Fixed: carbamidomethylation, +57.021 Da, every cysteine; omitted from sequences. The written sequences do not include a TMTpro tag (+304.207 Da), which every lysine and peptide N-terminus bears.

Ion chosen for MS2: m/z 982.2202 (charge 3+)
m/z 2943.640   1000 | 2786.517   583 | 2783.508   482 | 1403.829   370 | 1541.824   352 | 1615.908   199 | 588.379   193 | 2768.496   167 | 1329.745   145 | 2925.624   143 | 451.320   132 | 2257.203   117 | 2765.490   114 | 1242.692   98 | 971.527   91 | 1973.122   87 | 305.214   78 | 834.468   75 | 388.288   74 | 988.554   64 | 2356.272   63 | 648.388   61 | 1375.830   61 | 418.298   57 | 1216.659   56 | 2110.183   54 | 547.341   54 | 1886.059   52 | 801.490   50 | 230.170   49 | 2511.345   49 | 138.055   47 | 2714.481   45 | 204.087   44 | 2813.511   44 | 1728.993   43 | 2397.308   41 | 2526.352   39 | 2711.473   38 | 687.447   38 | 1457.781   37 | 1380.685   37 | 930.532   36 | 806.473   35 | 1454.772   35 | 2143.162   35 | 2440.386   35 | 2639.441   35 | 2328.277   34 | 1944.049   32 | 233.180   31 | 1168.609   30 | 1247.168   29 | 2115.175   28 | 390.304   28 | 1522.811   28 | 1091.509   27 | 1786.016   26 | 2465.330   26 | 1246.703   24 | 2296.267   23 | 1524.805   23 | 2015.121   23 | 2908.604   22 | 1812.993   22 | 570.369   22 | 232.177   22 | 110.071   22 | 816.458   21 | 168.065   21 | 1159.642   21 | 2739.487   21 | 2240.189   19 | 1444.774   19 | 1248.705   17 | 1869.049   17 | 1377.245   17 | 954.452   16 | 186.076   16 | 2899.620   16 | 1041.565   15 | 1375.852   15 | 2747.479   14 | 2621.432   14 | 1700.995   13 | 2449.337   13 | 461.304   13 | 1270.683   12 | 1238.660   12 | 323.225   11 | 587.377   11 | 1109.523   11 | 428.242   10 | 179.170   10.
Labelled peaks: {"110.07": "immonium H", "305.21": "tag ion", "390.30": "a1", "418.30": "b1", "451.32": "y1", "547.34": "b2", "570.37": "y2-H2O", "588.38": "y2", "648.39": "b3", "687.45": "y3", "801.49": "y4", "806.47": "a4", "816.46": "b4-H2O", "834.47": "b4", "930.53": "y5", "971.53": "b5", "1041.57": "y6-NH3", "1159.64": "y7", "1216.66": "y8", "1238.66": "b16-H2O++", "1329.75": "y9", "1375.83": "a6", "1403.83": "b6", "1444.77": "y10", "1524.81": "y11-NH3", "1541.82": "y11", "1615.91": "b8", "1701.00": "a9", "1728.99": "b9", "1786.02": "b10", "1869.05": "b11-H2O", "2015.12": "b12", "2240.19": "b14-H2O"}
Assignment: IETWHKPDLGTQENVHK
ID confidence: firm
Modifications: only the fixed ones; Formula: C114[13C]21H213N29[15N]6O37; Monoisotopic mass: 2943.6388 Da; Error: -0.0 ppm; Matched intensity: 36%; Bonds covered: 15 of 16; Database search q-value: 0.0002; Neutral mass: 2943.639 Da

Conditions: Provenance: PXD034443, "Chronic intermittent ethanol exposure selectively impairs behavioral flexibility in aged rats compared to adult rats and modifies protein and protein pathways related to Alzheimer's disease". Sample source (organism): Rattus norvegicus. The sample: material: hippocampus; time: aged (70 weeks old at start); tmt mix: ethanol gavage and water gavage rats; fraction: 7. enzyme=trypsin. Spectrometer: Q Exactive HF.